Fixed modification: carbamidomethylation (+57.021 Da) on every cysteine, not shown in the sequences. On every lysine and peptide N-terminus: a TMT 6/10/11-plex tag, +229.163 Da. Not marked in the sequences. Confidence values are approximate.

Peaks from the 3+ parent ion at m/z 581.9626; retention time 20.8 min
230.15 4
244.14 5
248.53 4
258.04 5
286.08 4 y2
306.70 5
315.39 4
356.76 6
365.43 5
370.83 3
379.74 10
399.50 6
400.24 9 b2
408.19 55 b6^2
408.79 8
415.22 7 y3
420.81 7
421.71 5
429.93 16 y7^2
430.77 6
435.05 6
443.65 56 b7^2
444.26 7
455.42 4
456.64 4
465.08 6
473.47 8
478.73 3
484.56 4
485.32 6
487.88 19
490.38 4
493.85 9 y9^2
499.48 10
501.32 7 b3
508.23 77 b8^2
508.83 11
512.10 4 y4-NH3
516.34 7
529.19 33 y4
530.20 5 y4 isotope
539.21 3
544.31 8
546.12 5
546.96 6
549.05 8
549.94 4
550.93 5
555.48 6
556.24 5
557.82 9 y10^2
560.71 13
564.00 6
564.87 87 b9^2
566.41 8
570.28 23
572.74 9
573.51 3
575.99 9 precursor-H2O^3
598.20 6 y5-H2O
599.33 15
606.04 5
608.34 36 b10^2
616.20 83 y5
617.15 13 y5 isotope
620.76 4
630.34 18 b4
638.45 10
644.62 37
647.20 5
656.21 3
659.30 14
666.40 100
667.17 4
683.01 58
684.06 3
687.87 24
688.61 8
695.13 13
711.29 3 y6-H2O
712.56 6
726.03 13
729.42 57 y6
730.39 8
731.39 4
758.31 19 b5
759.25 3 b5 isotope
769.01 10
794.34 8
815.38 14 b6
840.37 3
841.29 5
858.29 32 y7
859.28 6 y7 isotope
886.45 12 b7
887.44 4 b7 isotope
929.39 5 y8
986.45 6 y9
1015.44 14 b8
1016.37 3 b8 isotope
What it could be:
1. AVTEQGAELSNEE[Dehydrated]R (weak, 55%)
2. AVTEQGAELSNE[Dehydrated]ER (very weak, 20%)
3. AVTEQGAELS[Dehydrated]NEER (very weak, 5%)
These differ only in where the modification sits.
Protein: 14-3-3 protein theta (YWHAQ, P27348); Taxon: Homo sapiens

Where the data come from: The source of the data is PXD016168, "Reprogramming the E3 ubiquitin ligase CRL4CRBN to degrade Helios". The sample material stems from Homo sapiens. Experimental condition: run type: fraction series; strain: Jurkat; material: cells; health: T-cell acute lymphoblastic leukemia cell line; time: 4 hours; tmt channels: vehicle (DMSO) x3, ALV1 1 µM, ALV2 1 µM; fraction: 2. The enzyme used for digestion was trypsin. Acquired on Orbitrap Fusion Lumos with CID. Fragments were measured at unit resolution, so match them within 0.5 m/z.